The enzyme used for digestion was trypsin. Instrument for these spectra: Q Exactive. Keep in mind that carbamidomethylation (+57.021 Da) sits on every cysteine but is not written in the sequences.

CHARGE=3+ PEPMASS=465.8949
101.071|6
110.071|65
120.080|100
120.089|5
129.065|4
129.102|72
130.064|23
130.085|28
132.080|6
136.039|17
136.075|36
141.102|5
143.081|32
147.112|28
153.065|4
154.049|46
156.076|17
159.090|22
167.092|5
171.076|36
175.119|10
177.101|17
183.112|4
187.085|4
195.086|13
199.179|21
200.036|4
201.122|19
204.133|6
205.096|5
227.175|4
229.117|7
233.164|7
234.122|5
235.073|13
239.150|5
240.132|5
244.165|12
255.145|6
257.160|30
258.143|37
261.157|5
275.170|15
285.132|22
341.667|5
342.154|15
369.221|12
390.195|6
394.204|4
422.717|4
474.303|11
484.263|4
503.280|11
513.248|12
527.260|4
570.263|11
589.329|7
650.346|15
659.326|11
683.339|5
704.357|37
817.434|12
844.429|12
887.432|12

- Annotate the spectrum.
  {"imm F": 120.080, "y1-H2O": 129.102, "imm H": 110.071, "y2-NH3": 258.143, "b2-CH4SO": 171.076, "y2-H2O": 257.160, "y1": 147.112, "y1-NH3": 130.085, "y5": 650.346, "y2": 275.170, "internal-GHF": 342.154, "b2": 235.073, "y7": 844.429, "y4": 503.280, "imm Q": 101.071, "y3": 390.195, "y7++": 422.717, "y3-NH3++": 187.085, "y6++": 394.204}

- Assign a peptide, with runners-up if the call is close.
  1. SM(ox)GFIGHFLDQK (0.99)

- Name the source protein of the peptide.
  ATP citrate synthase (MEDL_46335, A0A8S3TIU1), residues 1118 to 1129.

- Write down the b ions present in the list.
  b2.